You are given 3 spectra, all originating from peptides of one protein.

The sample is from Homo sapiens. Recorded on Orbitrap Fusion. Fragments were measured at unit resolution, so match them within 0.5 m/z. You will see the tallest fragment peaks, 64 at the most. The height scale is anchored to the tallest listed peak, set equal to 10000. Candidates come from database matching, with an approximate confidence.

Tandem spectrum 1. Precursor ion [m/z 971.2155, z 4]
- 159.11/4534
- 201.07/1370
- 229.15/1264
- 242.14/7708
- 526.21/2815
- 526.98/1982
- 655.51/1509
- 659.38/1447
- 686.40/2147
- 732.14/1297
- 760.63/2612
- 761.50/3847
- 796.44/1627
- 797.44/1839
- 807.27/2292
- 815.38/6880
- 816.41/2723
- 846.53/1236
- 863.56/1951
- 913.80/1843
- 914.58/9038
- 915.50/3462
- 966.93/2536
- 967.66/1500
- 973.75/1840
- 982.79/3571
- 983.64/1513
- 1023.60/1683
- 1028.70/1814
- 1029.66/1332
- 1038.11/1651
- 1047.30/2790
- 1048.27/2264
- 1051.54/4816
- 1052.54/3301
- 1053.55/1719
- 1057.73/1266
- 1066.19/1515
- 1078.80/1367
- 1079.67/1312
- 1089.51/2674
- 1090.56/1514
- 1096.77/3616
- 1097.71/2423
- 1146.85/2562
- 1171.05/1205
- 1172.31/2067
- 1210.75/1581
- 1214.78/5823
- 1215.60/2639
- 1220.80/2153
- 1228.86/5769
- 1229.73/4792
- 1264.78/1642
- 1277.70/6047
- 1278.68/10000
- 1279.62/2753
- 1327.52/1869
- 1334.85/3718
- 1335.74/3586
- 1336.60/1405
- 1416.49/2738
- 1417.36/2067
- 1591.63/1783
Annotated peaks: [(159.11, "immonium W"), (201.07, "a2"), (229.15, "b2"), (242.14, "y2"), (526.21, "y9++"), (655.51, "y17+++ or y11-H2O++"), (659.38, "b5"), (686.40, "y6"), (796.44, "b14++"), (797.44, "y7-H2O"), (807.27, "y22+++ or y14++"), (815.38, "y7"), (816.41, "y7 iso1"), (914.58, "y8"), (915.50, "y8 iso1"), (966.93, "precursor-H2O++++"), (973.75, "y17-H2O++"), (982.79, "y17++"), (1028.70, "b18++"), (1038.11, "y18-H2O++"), (1047.30, "y18++"), (1051.54, "y9"), (1052.54, "y9 iso1"), (1089.51, "b9"), (1090.56, "b9 iso1"), (1096.77, "y19++"), (1171.05, "b21++"), (1214.78, "y10"), (1215.60, "y10 iso1"), (1228.86, "b22++"), (1277.70, "b11"), (1334.85, "b24++"), (1416.49, "b25++"), (1591.63, "b14")]
Best match: DLTYR(+10.01)PMSDMGWGAVVEHTLADVLYHVETEVDGR(+10.01)
Confidence: 99%

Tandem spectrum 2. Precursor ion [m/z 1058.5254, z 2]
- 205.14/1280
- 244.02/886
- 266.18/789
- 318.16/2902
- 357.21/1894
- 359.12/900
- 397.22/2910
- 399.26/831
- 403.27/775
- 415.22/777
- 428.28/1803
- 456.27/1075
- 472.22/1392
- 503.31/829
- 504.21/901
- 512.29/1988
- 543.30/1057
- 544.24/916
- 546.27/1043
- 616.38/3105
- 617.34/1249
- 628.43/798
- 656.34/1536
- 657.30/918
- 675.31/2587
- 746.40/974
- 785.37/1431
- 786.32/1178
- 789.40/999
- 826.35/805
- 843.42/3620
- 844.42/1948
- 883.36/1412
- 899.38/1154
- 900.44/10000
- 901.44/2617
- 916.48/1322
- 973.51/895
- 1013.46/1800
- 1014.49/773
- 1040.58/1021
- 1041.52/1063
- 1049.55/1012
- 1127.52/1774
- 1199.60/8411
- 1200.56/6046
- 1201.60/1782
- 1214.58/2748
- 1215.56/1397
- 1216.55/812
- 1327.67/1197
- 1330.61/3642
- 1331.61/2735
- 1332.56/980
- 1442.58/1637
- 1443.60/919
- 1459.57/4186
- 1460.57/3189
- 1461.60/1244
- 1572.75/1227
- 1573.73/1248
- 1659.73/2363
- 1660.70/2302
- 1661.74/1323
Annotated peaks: [(205.14, "b2"), (266.18, "y2-NH3"), (318.16, "b3"), (397.22, "y3"), (403.27, "a4"), (512.29, "y4"), (546.27, "b5"), (656.34, "b6-H2O"), (675.31, "y5"), (746.40, "y6"), (789.40, "b7"), (826.35, "y7-NH3"), (843.42, "y7"), (844.42, "y7 iso1"), (883.36, "y8-NH3"), (900.44, "y8"), (901.44, "y8 iso1"), (1013.46, "y9"), (1014.49, "y9 iso1"), (1049.55, "precursor-H2O++"), (1127.52, "y10"), (1199.60, "b11-NH3"), (1200.56, "b11-NH3 iso1"), (1214.58, "y11"), (1215.56, "y11 iso1"), (1327.67, "y12"), (1442.58, "y13"), (1443.60, "y13 iso1")]
Best match: FGLLDQDLSNIGPAYDNQK(+8.01)
Confidence: 99%

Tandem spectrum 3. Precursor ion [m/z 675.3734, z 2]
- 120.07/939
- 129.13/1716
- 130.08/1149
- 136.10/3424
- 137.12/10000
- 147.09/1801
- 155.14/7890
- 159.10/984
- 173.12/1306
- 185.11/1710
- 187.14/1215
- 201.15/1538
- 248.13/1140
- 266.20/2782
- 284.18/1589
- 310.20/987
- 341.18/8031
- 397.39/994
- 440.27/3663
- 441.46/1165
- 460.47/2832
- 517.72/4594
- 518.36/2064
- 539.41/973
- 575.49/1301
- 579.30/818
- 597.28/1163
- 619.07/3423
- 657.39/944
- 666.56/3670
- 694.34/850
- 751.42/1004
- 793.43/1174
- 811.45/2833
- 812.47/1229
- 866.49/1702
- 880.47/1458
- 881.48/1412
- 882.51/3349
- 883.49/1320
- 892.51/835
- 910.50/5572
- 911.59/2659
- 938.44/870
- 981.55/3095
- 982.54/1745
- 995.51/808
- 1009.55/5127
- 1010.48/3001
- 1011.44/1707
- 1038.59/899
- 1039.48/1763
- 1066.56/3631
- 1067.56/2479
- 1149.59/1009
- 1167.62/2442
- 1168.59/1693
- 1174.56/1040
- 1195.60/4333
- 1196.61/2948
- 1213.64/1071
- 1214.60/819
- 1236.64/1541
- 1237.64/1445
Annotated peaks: [(137.12, "y1-H2O"), (155.14, "y1"), (173.12, "a2"), (201.15, "b2"), (266.20, "y2-H2O"), (284.18, "y2"), (341.18, "y3"), (440.27, "y4"), (441.46, "y4 iso1"), (460.47, "y8++"), (517.72, "y9++"), (539.41, "y5"), (575.49, "y10++"), (579.30, "b5-H2O"), (597.28, "b5"), (619.07, "y11++"), (666.56, "precursor-H2O++"), (793.43, "b7-H2O"), (811.45, "b7"), (812.47, "b7 iso1"), (892.51, "b8-H2O"), (910.50, "b8"), (911.59, "b8 iso1"), (1009.55, "b9"), (1010.48, "b9 iso1"), (1038.59, "a10"), (1066.56, "b10"), (1067.56, "b10 iso1"), (1149.59, "y10"), (1167.62, "a11"), (1195.60, "b11"), (1196.61, "b11 iso1"), (1236.64, "y11"), (1237.64, "y11 iso1")]
Best match: ISDDR(+10.01)LTVVGEK(+8.01)
Confidence: 99%

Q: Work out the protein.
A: Set1/Ash2 histone methyltransferase complex subunit ASH2 (ASH2L, Q9UBL3).

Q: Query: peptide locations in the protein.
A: FGLLDQDLSNIGPAYDNQK (254-272), ISDDRLTVVGEK (394-405), DLTYRPMSDMGWGAVVEHTLADVLYHVETEVDGR (588-621).

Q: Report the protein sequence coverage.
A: 65 of 628 residues, which is 10%.